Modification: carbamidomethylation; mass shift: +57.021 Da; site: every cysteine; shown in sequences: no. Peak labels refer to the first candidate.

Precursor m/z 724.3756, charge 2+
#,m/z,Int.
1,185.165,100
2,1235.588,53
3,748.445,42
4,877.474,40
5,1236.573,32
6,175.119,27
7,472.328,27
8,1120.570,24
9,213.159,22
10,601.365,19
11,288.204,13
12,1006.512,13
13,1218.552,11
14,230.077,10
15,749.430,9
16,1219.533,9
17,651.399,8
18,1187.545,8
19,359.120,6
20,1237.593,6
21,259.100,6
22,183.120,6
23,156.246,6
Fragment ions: 175.119 -> y1 | 185.165 -> a2 | 213.159 -> b2 | 230.077 -> int DN | 288.204 -> y2 | 359.120 -> int DNE | 472.328 -> y4 | 601.365 -> y5 | 748.445 -> y6 | 877.474 -> y7 | 1006.512 -> y8 | 1120.570 -> y9 | 1218.552 -> y10-NH3 | 1235.588 -> y10
Hits:
1. IVDNEEFEALIR | 99%
PTMs: none | Chemical formula: C64H102N16O22 | Precursor mass error: +0.8 ppm | Intensity explained: 82% | Backbone bonds with an ion: 9 of 11 | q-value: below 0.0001 | From protein: Rhodanese domain-containing protein (SP_0678, A0A0H2UP83) | Taxon: Streptococcus pneumoniae

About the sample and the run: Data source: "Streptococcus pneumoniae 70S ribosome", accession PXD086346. Species: Streptococcus pneumoniae TIGR4. The sample: strain: TIGR4; material: purified 70S ribosome; extract: in-gel trypsin digest, three gel slices. Digestion was done with trypsin. Measured on Q Exactive HF.